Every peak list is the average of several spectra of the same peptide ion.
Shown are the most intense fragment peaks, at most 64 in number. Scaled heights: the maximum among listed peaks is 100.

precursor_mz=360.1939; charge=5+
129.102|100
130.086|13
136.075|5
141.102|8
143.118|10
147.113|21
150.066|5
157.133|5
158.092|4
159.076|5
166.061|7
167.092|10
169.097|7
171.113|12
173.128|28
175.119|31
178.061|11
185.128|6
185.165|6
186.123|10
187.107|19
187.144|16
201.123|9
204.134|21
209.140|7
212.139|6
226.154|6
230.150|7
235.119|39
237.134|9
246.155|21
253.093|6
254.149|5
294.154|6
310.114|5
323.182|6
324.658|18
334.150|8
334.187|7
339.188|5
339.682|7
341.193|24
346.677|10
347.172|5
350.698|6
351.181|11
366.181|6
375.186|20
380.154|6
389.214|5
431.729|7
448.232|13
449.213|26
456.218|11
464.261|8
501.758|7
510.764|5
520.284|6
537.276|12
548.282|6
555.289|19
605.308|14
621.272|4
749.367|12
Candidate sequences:
1) TKPHVN(deam)VGTIGHVDHGK | 99%
PTMs: deamidation on N6
Elemental formula: C78H125N25O24
Explained intensity: 54%
Stretches of unproven order: T1-K2, P3-H4, V5-N6, G8-T9
Fragment annotation: 129.102 -> y1-H2O; 449.213 -> int. PHVN(deam); 341.193 -> y3; 147.113 -> y1; 204.134 -> y2; 375.186 -> y7^2; 187.107 -> y2-NH3; 555.289 -> y5; 605.308 -> int. PHVN(deam)VG; 130.086 -> y1-NH3; 537.276 -> y5-H2O; 749.367 -> y7; 456.218 -> y4; 186.123 -> y2-H2O; 346.677 -> y6^2; 464.261 -> b4; 501.758 -> y10-H2O^2; 339.682 -> b6^2; 230.150 -> b2; 431.729 -> y8^2; 334.187 -> int. PHV; 323.182 -> y3-H2O; 548.282 -> int. PHVN(deam)V; 294.154 -> int. GHV; 212.139 -> b2-H2O; 366.181 -> y7-H2O^2; 510.764 -> y10^2; 389.214 -> b7^2; 347.172 -> y6^2 isotope; 310.114 -> int. DHG

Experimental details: Derived from Escherichia coli. Tandem mass spectra were obtained by HCD.